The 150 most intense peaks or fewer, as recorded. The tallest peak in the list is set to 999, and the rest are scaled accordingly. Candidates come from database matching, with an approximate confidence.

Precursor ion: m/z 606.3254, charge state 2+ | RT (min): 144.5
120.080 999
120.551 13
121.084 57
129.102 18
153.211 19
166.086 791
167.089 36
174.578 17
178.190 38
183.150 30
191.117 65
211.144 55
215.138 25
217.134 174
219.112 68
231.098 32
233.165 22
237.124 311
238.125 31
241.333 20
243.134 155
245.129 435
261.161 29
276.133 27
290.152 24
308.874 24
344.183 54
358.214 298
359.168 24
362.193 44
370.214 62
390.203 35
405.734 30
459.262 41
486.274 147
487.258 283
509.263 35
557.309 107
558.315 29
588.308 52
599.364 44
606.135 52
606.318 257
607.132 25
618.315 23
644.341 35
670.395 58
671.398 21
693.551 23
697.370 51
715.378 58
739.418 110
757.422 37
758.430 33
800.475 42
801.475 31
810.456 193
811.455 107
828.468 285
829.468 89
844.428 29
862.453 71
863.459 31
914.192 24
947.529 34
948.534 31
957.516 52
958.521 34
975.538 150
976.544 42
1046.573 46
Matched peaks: y1 166.086, y2 237.124, b2 211.144, b5 599.364, b6 670.395, b7 757.422, b8 828.468, b9 975.538, b10 1046.573, y2-H2O 219.112, b7-H2O 739.418, b8-H2O 810.456, b9-H2O 957.516, a2 183.150, a8 800.475, internal LF-CO 233.165, internal LF 261.161, internal FQ 276.133, internal AFA 290.152, internal PLF 358.214, internal PLFQ 486.274, internal PLFQA 557.309, internal PLFQAS 644.341, imm(F) 120.080, imm(F) 13C 121.084, y1 13C 167.089, y2 13C 238.125, internal PLFQA 13C 558.315, b6 13C 671.398, b7 13C 758.430, a8 13C 801.475, b8-H2O 13C 811.455, b8 13C 829.468, b9-H2O 13C 958.521, b9 13C 976.544
Best match: LPLFQASAFAF, probability 98%
Chemical formula: C61H86N12O14; Calculated mass: 1210.6386 Da; Precursor mass error: -2.0 ppm; Intensity explained: 65%; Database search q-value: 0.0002; Precursor neutral mass: 1210.636 Da; Order not fixed by the main ion series: L1-P2, L3-Q5

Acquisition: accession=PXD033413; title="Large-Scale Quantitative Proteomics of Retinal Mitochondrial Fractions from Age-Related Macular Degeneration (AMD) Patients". Species sampled: Homo sapiens. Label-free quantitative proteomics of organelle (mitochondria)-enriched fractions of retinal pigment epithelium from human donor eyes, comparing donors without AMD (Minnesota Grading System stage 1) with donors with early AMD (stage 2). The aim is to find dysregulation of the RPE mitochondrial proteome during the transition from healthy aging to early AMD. Conditions of this sample: material: retinal pigment epithelium, organelle-enriched fraction; clinical group: early AMD (Minnesota Grading System stage 2). Cleavage enzyme: trypsin. Instrument | Orbitrap Fusion Lumos.